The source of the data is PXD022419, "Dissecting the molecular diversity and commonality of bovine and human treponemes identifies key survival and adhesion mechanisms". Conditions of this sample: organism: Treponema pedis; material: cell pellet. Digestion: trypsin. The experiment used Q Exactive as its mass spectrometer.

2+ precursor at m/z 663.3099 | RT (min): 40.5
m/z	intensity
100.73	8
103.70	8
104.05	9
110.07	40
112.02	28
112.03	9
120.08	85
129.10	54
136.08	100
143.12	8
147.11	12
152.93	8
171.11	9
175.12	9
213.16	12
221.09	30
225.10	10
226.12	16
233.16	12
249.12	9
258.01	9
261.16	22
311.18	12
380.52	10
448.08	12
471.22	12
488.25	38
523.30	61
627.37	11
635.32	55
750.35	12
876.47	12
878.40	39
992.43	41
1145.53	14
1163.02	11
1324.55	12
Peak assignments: imm(F) (120.08), imm(Y) (136.08), internal GL-CO (143.12), internal GL (171.11), y1 (175.12), b2 (221.09), y4-NH3 (471.22), y4 (488.25), y5 (635.32), y6 (750.35), y8 (878.40), y9 (992.43), y11-NH3 (1145.53)
Leading candidate: YGLNGADFPESR (99%)
PTMs: none; Elemental formula: C58H84N16O20; Calculated mass: 1324.6048 Da; Precursor error: +0.4 ppm; Explained intensity: 52%; Bond coverage: 7 of 11; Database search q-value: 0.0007; From protein: Exopolysaccharide biosynthesis protein (TPE_1113, S6A8C9); Location: 344-355; Observed mass: 1324.605 Da; Residues whose order the peaks leave open: Y1-G2, G5-A6, P9-S11